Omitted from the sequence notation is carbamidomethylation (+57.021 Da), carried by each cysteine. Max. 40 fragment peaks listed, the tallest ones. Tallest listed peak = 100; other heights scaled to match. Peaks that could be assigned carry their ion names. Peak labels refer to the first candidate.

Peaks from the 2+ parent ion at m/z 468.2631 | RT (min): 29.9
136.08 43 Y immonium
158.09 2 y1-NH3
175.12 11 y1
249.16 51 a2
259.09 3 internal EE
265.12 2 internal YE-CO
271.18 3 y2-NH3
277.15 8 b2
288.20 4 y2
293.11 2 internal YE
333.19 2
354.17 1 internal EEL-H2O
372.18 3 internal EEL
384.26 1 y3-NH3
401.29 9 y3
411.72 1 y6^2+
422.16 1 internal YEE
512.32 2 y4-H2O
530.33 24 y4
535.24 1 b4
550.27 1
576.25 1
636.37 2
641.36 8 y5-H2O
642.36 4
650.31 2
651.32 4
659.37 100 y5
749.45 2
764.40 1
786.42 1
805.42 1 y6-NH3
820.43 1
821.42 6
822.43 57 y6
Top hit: LYEELLR
Certainty: confident, 99%
Modified residues: none; Formula: C43H70N10O13; Mass error: -0.8 ppm; Explained intensity: 93%; Bond coverage: 6 of 6; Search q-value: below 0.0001; Protein match: SPBc2 prophage-derived glycosyltransferase SunS (sunS1, A0A0D8FWE2); Residues: 448-454; Observed mass: 934.512 Da

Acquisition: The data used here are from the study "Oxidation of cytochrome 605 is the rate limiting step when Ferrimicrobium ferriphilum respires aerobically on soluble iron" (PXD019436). The sample comes from Ferrimicrobium acidiphilum DSM 19497. Sample conditions: strain: DSM 19497; material: cells. Enzyme used for proteolysis: trypsin. Which instrument and fragmentation? Orbitrap Fusion and HCD.